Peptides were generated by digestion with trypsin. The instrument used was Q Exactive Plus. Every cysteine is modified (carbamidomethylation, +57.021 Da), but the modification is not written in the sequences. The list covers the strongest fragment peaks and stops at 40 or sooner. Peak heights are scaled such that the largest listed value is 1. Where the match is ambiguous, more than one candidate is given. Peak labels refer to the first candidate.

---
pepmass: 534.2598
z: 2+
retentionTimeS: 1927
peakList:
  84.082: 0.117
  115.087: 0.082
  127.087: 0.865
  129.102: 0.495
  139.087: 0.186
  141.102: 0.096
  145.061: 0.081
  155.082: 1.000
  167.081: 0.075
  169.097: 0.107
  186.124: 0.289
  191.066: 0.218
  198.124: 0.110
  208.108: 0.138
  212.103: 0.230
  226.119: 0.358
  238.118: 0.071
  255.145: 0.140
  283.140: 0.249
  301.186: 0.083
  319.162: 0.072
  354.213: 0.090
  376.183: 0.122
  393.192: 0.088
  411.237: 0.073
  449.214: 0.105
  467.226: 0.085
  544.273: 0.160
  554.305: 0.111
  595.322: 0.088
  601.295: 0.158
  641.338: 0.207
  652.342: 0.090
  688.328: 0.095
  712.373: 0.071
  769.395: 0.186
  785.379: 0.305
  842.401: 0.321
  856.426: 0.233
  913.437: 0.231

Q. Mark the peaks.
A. {"K-NH3 immonium": 84.082, "a2": 127.087, "int(PA-CO)": 141.102, "int(SG)": 145.061, "b2": 155.082, "int(PA)": 169.097, "int(GK)": 186.124, "y2": 191.066, "a3": 198.124, "b3-H2O": 208.108, "b3": 226.119, "a4": 255.145, "b4": 283.140, "y3": 319.162, "int(PAGK)": 354.213, "y4": 376.183, "y9^2": 393.192, "b6-H2O": 449.214, "b6": 467.226, "y6": 544.273, "y7": 601.295, "y8": 688.328, "y9": 785.379, "y10": 842.401, "y11": 913.437}

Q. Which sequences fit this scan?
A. GPAGPSGPAGKDG (prob. 0.99)

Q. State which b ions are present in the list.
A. b2, b3, b4 and b6.

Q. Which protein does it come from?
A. Collagen alpha-2(I) chain (COL1A2, P02465, Bos taurus), residues 1052 to 1064; the same sequence is also encoded elsewhere (other genes: 4).